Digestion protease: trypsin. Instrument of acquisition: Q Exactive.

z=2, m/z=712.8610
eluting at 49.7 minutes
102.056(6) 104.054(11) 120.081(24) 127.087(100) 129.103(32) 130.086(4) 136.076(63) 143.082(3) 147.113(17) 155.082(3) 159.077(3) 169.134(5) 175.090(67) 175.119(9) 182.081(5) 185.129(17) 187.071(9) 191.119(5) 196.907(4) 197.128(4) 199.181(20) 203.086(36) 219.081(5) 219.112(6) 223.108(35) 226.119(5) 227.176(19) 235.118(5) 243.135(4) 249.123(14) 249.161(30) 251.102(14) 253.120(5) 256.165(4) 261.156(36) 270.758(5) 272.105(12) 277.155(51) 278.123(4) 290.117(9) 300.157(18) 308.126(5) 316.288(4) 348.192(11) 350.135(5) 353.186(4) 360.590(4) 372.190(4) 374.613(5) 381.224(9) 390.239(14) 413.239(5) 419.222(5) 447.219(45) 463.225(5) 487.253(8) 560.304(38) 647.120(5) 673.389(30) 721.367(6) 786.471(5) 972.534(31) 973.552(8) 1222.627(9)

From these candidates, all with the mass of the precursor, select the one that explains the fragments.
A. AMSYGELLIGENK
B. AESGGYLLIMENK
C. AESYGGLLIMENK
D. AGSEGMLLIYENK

Candidate A. Matching b and y ions: 10 for A, 2 for B, 2 for C and 2 for D.

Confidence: 99%
Fragment annotation: imm E (102.056), imm M (104.054), y1-H2O (129.103), y1-NH3 (130.086), imm Y (136.076), y1 (147.113), int. GE-CO (159.077), a2 (175.090), int. GE (187.071), int. LL-CO (199.181), b2 (203.086), int. MS (219.081), int. SY-CO (223.108), int. LL (227.176), int. EL (243.135), int. SY (251.102), y2 (261.156), b3-H2O (272.105), b3 (290.117), int. GEL (300.157), int. SYG (308.126), int. YGE (350.135), y3-H2O (372.190), int. GELL (413.239), y4 (447.219), y5 (560.304), y6 (673.389), y7 (786.471), y9 (972.534), y11 (1222.627)